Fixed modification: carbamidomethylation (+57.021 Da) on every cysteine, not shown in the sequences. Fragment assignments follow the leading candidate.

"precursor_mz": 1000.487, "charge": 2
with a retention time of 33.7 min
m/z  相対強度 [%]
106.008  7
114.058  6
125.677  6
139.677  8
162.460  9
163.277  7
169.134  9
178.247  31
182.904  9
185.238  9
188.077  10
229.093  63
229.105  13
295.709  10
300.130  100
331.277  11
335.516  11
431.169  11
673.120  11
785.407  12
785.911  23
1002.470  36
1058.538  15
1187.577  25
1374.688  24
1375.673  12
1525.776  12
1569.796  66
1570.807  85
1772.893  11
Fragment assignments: 1058.538 = y9, 1187.577 = y10, 1569.796 = y14, 785.407 = y14^2+, 229.093 = b2, 300.130 = b3, 431.169 = b4, 785.911 = y14^2+ iso1, 1570.807 = y14 iso1
Best hit: NNAMPVSVETAQHTTIMR
Confidence: 0.90
Other contenders: none
Molecular formula: C82H138N26O28S2; Calculated monoisotopic mass: 1998.9615 Da; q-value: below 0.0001; Stretches of unproven order: P5-V8, T10-R18

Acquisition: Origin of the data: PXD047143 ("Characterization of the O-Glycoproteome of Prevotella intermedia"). Species sampled: Prevotella intermedia ATCC 25611 = DSM 20706. The sample: strain: ATCC 25611. Proteins were proteolysed with trypsin. Instrument | Orbitrap Fusion Lumos.